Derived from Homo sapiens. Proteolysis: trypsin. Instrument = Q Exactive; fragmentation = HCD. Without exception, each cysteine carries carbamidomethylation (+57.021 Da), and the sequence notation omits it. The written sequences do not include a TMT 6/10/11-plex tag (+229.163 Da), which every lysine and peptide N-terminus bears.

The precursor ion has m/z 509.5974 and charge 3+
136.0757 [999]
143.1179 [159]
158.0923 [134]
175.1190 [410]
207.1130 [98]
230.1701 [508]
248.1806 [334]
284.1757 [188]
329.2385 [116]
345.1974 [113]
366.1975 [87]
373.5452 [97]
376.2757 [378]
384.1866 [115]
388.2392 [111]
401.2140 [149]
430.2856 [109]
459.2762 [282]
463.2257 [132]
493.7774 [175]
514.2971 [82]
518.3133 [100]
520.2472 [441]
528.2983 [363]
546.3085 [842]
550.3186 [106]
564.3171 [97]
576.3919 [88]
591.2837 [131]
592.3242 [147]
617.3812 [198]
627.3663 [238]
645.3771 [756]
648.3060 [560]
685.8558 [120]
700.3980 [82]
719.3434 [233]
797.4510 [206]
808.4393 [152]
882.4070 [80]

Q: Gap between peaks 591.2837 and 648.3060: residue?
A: Spacing 57.0223 -> glycine (G), residue mass 57.0215.

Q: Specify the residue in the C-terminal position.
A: Arginine [R].

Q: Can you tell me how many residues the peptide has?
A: Peptide length = 15 residues.

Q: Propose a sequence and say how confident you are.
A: SAASVYAGAGGSGSR
Assignment confidence: confident

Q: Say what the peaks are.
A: 136.0757 imm. Y; 158.0923 y1-NH3; 175.1190 y1; 230.1701 cleaved tag; 388.2392 b2; 459.2762 b3; 463.2257 y5; 518.3133 a4; 520.2472 y6; 528.2983 b4-H2O; 546.3085 b4; 591.2837 y7; 617.3812 a5; 627.3663 b5-H2O; 645.3771 b5; 648.3060 y8; 719.3434 y9; 808.4393 b6; 882.4070 y10

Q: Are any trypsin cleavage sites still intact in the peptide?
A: Zero.